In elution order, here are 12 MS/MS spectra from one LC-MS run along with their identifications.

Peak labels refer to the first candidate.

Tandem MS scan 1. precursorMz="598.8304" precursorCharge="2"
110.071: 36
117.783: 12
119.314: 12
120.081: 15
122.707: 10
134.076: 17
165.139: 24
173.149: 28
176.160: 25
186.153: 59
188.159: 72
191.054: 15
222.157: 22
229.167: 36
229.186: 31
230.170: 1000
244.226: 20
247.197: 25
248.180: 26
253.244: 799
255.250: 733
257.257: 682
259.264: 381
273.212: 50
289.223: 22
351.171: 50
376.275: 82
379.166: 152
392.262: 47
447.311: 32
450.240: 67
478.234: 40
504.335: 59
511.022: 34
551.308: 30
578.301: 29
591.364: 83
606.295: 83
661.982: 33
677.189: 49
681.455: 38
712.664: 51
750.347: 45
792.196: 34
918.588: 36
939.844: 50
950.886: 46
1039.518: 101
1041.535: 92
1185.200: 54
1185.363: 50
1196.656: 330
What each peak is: 376.275 [y1], 447.311 [y2], 504.335 [y3], 591.364 [y4], 379.166 [b1], 478.234 [b2], 606.295 [b3], 750.347 [b5], 351.171 [a1], 450.240 [a2], 578.301 [a3], 1196.656 [precursor], 230.170 [cleaved tag]
Call: [+229.1629]-C[+45.9877]VQSGAK[+229.1629] (0.90)

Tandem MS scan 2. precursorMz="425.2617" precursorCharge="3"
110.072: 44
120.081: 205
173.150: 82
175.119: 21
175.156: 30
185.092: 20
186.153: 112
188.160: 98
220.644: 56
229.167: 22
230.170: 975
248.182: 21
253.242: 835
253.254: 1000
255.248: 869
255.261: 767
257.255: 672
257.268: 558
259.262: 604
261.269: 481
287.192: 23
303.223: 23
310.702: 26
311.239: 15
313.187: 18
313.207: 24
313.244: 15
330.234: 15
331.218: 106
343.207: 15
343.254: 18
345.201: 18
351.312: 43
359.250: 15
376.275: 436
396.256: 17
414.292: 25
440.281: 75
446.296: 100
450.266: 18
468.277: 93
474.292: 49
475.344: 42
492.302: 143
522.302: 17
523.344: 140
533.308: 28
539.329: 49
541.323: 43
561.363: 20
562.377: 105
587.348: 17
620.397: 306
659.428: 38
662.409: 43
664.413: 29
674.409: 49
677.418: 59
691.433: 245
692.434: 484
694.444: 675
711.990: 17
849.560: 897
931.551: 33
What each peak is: 376.275 [y1], 475.344 [y2], 562.377 [y3], 659.428 [y4], 331.218 [b1], 468.277 [b2], 359.250 [y1-NH3], 450.266 [b2-H2O], 303.223 [a1], 440.281 [a2], 587.348 [a3], 110.072 [imm. H], 120.081 [imm. F], 230.170 [cleaved tag]
Call: [TMT6plex]-THFPSVK[TMT6plex] (0.90)

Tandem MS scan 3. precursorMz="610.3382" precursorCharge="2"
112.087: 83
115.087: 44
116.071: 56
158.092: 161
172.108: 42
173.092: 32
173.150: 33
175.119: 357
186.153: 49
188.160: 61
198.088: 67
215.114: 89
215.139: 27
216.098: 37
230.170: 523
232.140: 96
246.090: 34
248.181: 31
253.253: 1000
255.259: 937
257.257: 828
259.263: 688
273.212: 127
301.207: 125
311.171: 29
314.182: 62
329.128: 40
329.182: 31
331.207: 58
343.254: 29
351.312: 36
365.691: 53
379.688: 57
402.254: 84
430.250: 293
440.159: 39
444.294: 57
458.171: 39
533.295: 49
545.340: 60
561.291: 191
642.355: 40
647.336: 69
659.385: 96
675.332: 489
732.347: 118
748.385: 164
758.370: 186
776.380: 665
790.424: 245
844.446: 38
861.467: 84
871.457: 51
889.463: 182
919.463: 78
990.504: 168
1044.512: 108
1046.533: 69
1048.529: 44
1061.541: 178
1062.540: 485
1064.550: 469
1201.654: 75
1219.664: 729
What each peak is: 175.119 [y1], 232.140 [y2], 331.207 [y3], 444.294 [y4], 545.340 [y5], 659.385 [y6], 790.424 [y7], 919.463 [y8], 301.207 [b1], 430.250 [b2], 561.291 [b3], 675.332 [b4], 776.380 [b5], 889.463 [b6], 158.092 [y1-NH3], 215.114 [y2-NH3], 314.182 [y3-NH3], 642.355 [y6-NH3], 758.370 [b5-H2O], 871.457 [b6-H2O], 273.212 [a1], 402.254 [a2], 533.295 [a3], 647.336 [a4], 748.385 [a5], 861.467 [a6], 1219.664 [precursor], 311.171 [int(NTL-H2O)], 329.182 [int(NTL)], 112.087 [imm. R-NH3], 230.170 [cleaved tag]
Call: [TMT6plex]-AEMNTLVGR (0.99)

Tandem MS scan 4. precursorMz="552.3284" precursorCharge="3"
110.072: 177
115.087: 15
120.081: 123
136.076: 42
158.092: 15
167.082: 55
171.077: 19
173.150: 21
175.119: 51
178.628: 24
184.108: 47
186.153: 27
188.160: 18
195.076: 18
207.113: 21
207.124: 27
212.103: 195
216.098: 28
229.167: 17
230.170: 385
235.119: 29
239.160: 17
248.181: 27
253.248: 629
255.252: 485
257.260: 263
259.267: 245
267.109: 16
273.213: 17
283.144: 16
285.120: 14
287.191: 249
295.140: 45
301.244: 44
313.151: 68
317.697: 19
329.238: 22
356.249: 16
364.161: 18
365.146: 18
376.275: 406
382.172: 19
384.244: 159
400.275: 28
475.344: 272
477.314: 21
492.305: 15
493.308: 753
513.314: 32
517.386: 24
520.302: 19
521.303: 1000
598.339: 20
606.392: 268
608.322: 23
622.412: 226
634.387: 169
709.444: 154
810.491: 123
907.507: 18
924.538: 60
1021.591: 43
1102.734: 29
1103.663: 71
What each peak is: 376.275 [y1], 475.344 [y2], 622.412 [y3], 709.444 [y4], 810.491 [y5], 924.538 [y6], 1021.591 [y7], 287.191 [b1], 384.244 [b2], 521.303 [b3], 634.387 [b4], 317.697 [b4(2+)], 907.507 [y6-NH3], 356.249 [a2], 493.308 [a3], 606.392 [a4], 184.108 [int(PN-CO)], 207.124 [int(PH-CO)], 212.103 [int(PN)], 216.098 [int(NT)], 235.119 [int(PH)], 295.140 [int(PNT-H2O)], 313.151 [int(PNT)], 110.072 [imm. H], 120.081 [imm. F], 230.170 [cleaved tag]
Call: [TMT6plex]-GPHIPNTSFVK[TMT6plex] (0.99)

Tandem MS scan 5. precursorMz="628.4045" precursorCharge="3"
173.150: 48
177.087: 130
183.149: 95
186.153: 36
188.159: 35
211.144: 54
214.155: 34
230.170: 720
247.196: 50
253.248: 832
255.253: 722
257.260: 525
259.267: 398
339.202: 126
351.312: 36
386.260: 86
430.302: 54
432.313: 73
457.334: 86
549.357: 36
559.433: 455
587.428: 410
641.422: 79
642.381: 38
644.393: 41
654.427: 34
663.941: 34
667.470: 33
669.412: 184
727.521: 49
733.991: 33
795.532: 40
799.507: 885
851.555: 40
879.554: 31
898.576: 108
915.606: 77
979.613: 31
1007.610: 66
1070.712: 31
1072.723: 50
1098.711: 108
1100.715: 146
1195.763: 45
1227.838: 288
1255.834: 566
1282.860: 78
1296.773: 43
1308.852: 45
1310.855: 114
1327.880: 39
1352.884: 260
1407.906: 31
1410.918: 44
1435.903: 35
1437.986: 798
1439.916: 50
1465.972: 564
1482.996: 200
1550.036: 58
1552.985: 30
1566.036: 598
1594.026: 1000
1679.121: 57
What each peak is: 177.087 [y2], 1296.773 [y10], 587.428 [b1], 799.507 [b3], 898.576 [b4], 1255.834 [b5], 1352.884 [b6], 1465.972 [b7], 1594.026 [b8], 559.433 [a1], 1227.838 [a5], 1566.036 [a8], 339.202 [int(PIQ)], 667.470 [int(VK[TMT6plex]PI)], 669.412 [int(PDVK[TMT6plex])], 879.554 [int(PDVK[TMT6plex]PI)], 230.170 [cleaved tag]
Call: [TMT6plex]-K[TMT6plex]PDVK[TMT6plex]PIQITG (0.99)

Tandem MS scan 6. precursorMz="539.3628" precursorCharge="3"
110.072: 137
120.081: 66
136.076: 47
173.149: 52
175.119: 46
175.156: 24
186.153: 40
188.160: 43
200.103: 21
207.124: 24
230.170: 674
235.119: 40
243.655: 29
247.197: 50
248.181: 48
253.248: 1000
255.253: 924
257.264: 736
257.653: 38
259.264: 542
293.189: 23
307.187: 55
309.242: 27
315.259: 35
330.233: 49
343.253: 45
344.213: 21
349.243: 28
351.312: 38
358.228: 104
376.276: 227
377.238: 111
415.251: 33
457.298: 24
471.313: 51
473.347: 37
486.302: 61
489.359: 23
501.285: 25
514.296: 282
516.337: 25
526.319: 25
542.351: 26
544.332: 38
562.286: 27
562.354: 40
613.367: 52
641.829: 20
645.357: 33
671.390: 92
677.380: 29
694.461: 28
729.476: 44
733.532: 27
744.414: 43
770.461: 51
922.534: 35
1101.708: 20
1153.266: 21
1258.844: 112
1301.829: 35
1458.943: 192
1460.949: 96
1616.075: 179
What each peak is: 376.276 [y1], 733.532 [y2], 473.347 [y4(2+)], 1258.844 [y7], 358.228 [b1], 471.313 [b2], 542.351 [b3], 671.390 [b4], 770.461 [b5], 330.233 [a1], 1616.075 [precursor], 230.170 [cleaved tag]
Call: [TMT6plex]-QLAEVLK[TMT6plex]K[TMT6plex] (0.90)

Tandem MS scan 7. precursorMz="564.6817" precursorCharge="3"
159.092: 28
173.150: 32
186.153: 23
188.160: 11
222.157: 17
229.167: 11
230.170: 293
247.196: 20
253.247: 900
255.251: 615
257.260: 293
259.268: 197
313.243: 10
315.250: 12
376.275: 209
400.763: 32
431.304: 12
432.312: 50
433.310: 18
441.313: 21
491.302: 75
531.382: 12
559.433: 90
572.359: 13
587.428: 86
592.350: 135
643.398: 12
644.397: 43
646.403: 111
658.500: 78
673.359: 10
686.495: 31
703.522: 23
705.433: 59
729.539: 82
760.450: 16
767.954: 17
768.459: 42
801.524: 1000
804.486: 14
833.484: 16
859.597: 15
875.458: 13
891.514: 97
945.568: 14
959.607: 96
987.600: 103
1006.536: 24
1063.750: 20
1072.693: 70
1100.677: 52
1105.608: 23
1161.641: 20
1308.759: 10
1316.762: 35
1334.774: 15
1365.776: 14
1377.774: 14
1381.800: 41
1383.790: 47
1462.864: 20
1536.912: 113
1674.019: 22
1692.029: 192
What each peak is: 376.275 [y1], 491.302 [y2], 592.350 [y3], 705.433 [y4], 891.514 [y5], 1006.536 [y6], 1105.608 [y7], 587.428 [b1], 686.495 [b2], 801.524 [b3], 987.600 [b4], 1100.677 [b5], 1316.762 [b7], 559.433 [a1], 658.500 [a2], 959.607 [a4], 1072.693 [a5], 1692.029 [precursor], 159.092 [imm. W], 230.170 [cleaved tag]
Call: [TMT6plex]-K[TMT6plex]VDWLTDK[TMT6plex] (0.99)

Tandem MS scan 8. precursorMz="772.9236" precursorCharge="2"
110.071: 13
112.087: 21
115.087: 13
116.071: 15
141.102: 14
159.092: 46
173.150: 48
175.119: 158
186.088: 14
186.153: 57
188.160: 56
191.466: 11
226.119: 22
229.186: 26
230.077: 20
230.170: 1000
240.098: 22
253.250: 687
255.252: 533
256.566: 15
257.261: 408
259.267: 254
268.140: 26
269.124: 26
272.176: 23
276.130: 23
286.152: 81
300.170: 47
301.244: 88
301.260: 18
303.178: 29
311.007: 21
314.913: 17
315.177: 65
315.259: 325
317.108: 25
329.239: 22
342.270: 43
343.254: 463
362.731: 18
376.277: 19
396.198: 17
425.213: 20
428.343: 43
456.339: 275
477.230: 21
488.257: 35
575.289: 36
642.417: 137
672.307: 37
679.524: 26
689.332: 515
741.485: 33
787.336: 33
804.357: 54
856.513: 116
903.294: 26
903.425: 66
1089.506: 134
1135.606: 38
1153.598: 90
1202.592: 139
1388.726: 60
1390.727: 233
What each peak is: 175.119 [y1], 303.178 [y2], 488.257 [y4], 575.289 [y5], 689.332 [y6], 804.357 [y7], 903.425 [y8], 1089.506 [y9], 1202.592 [y10], 343.254 [b1], 456.339 [b2], 642.417 [b3], 741.485 [b4], 856.513 [b5], 286.152 [y2-NH3], 672.307 [y6-NH3], 787.336 [y7-NH3], 315.259 [a1], 428.343 [a2], 317.108 [int(DNS)], 112.087 [imm. R-NH3], 159.092 [imm. W], 230.170 [cleaved tag]
Call: [TMT6plex]-IIWVDNSGQQR (0.99)

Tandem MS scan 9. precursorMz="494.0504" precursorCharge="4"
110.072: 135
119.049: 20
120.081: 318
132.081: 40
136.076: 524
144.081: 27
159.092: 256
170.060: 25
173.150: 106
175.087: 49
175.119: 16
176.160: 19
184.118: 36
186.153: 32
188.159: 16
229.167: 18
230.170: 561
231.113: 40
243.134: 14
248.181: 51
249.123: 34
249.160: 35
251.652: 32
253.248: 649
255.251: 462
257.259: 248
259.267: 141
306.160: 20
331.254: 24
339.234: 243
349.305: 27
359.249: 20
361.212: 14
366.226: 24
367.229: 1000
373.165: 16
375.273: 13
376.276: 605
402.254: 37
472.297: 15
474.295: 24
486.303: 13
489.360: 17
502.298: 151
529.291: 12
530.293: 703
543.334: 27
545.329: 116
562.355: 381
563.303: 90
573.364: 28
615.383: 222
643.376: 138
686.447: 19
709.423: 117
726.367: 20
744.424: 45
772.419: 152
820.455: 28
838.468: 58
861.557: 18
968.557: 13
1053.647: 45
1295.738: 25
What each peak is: 376.276 [y1], 361.212 [b1], 474.295 [b2], 573.364 [b3], 686.447 [b4], 359.249 [y1-NH3], 110.072 [imm. H], 230.170 [cleaved tag]
Call: [TMT6plex]-MLVLHPEGAVALHK[TMT6plex] (0.90)
Likely interfering peptide: [TMT6plex]-HYIEFWK[TMT6plex], charge 3, m/z 494.28; its peaks: 530.293 [b2], 562.355 [y2], 643.376 [b3], 709.423 [y3], 772.419 [b4], 838.468 [y4]

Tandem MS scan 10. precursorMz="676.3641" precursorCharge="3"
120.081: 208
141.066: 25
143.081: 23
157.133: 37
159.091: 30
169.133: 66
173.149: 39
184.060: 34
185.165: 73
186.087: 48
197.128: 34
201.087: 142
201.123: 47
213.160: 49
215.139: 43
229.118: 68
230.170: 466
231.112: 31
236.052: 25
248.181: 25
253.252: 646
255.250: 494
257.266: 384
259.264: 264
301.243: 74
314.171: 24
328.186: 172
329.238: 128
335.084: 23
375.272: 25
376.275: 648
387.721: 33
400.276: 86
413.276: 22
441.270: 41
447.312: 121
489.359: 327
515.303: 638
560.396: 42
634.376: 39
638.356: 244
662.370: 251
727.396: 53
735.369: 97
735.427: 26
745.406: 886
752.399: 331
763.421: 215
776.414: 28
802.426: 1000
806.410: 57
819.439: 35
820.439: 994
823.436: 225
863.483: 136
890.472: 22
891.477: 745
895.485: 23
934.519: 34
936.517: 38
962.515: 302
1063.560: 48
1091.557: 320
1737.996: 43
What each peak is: 376.275 [y1], 489.359 [y2], 638.356 [y3], 752.399 [y4], 823.436 [y5], 936.517 [y6], 329.238 [b1], 400.276 [b2], 515.303 [b3], 662.370 [b4], 763.421 [b5], 820.439 [b6], 891.477 [b7], 962.515 [b8], 1091.557 [b9], 735.369 [y4-NH3], 806.410 [y5-NH3], 745.406 [b5-H2O], 802.426 [b6-H2O], 301.243 [a1], 634.376 [a4], 735.427 [a5], 863.483 [a7], 934.519 [a8], 1063.560 [a9], 143.081 [int(AA)], 186.087 [int(AN)], 201.087 [int(AE)], 314.171 [int(AEL)], 335.084 [int(ANC[+45.9877])], 120.081 [imm. F], 230.170 [cleaved tag]
Call: [+229.1629]-VADFTGAAELANC[+45.9877]LK[+229.1629] (0.90)

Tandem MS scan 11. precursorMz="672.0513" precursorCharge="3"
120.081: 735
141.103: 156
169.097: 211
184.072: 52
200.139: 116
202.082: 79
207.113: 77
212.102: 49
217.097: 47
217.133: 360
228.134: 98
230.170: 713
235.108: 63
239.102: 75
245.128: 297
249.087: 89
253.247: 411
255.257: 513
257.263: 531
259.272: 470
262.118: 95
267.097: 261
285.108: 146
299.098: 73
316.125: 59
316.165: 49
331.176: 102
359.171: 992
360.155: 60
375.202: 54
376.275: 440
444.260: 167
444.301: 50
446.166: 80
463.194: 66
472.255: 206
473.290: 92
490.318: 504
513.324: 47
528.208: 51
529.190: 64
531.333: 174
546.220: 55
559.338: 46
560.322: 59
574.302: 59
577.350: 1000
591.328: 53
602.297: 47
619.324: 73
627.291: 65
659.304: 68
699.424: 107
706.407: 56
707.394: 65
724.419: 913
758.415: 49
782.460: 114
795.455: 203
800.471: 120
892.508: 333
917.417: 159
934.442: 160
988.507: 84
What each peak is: 758.415 [y7], 988.507 [y9], 444.301 [b2], 531.333 [b3], 699.424 [b5], 800.471 [b6], 513.324 [b3-H2O], 782.460 [b6-H2O], 230.170 [cleaved tag]
Call: [TMT6plex]-TLSPATLLTELNEIGGR (0.90)

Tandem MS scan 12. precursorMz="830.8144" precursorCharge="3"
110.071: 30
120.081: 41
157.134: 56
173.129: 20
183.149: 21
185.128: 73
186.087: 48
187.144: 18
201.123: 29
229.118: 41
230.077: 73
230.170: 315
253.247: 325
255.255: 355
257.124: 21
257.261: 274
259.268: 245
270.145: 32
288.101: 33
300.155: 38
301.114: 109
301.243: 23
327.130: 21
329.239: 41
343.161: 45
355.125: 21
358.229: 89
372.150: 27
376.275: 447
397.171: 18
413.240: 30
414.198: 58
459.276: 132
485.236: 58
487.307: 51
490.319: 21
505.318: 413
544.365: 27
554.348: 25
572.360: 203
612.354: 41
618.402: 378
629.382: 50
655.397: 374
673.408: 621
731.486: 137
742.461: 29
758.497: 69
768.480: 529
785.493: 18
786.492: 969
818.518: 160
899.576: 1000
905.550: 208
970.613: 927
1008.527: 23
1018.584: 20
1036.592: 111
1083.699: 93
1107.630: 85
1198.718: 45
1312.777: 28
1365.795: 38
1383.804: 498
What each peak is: 376.275 [y1], 505.318 [y2], 618.402 [y3], 731.486 [y4], 818.518 [y5], 905.550 [y6], 1036.592 [y7], 1107.630 [y8], 358.229 [b1], 459.276 [b2], 572.360 [b3], 673.408 [b4], 786.492 [b5], 899.576 [b6], 970.613 [b7], 1083.699 [b8], 1198.718 [b9], 1312.777 [b10], 1383.804 [b11], 487.307 [y2-H2O], 1018.584 [y7-H2O], 554.348 [b3-H2O], 655.397 [b4-H2O], 768.480 [b5-H2O], 1365.795 [b11-H2O], 544.365 [a3], 758.497 [a5], 157.134 [int(LA-CO)], 173.129 [int(SL-CO)], 185.128 [int(LA)], 186.087 [int(NA)], 201.123 [int(SL)], 229.118 [int(ID)], 230.077 [int(DN)], 257.124 [int(NAA)], 300.155 [int(AID)], 301.114 [int(DNA)], 343.161 [int(IDN)], 372.150 [int(DNAA)], 413.240 [int(LAID)], 414.198 [int(AIDN)], 230.170 [cleaved tag]
Call: [TMT6plex]-QTITILAIDNAAMSSLLEK[TMT6plex] (0.99)

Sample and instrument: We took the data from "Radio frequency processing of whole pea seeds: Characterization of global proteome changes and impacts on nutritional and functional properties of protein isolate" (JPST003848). Sample source (organism): Lathyrus oleraceus subsp. oleraceus. Sample conditions: material: seed protein isolate. Proteins were digested with trypsin. These spectra were measured on Q Exactive.